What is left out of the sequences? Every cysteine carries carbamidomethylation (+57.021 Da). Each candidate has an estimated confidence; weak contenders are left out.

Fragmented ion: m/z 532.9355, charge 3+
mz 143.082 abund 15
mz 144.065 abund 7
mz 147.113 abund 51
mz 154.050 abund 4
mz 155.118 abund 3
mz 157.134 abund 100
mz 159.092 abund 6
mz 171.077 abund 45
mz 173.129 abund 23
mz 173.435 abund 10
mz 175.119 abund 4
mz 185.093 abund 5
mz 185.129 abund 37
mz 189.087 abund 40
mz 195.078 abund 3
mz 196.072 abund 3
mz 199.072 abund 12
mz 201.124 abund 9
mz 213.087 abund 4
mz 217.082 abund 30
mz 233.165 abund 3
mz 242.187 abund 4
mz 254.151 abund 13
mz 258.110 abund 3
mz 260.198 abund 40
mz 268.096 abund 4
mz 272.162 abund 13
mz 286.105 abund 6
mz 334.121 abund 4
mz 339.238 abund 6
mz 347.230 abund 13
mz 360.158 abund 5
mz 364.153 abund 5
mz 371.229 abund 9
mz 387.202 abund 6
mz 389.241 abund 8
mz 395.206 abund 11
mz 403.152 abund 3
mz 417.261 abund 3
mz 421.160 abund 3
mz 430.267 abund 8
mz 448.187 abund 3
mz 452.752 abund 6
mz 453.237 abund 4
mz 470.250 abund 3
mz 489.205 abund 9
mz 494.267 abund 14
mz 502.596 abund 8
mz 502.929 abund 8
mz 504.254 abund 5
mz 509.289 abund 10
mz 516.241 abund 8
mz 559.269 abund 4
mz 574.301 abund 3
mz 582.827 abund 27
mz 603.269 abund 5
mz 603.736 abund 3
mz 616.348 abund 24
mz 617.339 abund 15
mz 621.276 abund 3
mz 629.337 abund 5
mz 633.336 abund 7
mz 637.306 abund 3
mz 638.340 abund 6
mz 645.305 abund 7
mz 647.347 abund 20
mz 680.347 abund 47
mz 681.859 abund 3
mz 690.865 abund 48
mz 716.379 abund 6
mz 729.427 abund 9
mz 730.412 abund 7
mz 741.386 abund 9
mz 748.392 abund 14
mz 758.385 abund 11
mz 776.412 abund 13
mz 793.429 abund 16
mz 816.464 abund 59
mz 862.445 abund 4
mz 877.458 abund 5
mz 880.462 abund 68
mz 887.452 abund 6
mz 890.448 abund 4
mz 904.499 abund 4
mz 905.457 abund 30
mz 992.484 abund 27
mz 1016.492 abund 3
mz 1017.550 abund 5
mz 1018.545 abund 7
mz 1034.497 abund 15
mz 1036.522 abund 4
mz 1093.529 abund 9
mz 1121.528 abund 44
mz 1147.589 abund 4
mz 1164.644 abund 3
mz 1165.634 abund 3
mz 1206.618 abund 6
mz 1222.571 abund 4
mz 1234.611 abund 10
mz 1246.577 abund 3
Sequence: N[Deamidated]TSEFIRPFDEIK (near certain, 99%)
Calculated monoisotopic mass: 1595.7831 Da; Precursor mass error: +1.0 ppm; Explained intensity: 29%; Cleavages seen: 11 of 12; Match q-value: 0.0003; From protein: ABC transporter, solute-binding protein (HMPREF0397_0709, D5RBX4); Precursor neutral mass: 1595.785 Da
Ion assignments: y1 147.11, y2 260.20, y3 389.24, y6 748.39, y7 904.50, y7++ 452.75, y8++ 509.29, y9 1164.64, y9++ 582.83, y10++ 647.35, y11++ 690.87, y12++ 741.39, b2 217.08, b9 1093.53, y2-H2O 242.19, y3-H2O 371.23, y10-H2O++ 638.34, y11-H2O++ 681.86, b2-H2O 199.07, b3-H2O 286.11, a2 189.09, int. PFD 360.16, int. SEF 364.15, int. FIR 417.26

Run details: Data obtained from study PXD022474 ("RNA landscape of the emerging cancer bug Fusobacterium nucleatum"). The sample material stems from Fusobacterium nucleatum subsp. nucleatum ATCC 23726. Sample details: strain: ATCC 23726. Digestion protease: trypsin. Mass spectrometer Orbitrap Fusion, fragmentation HCD.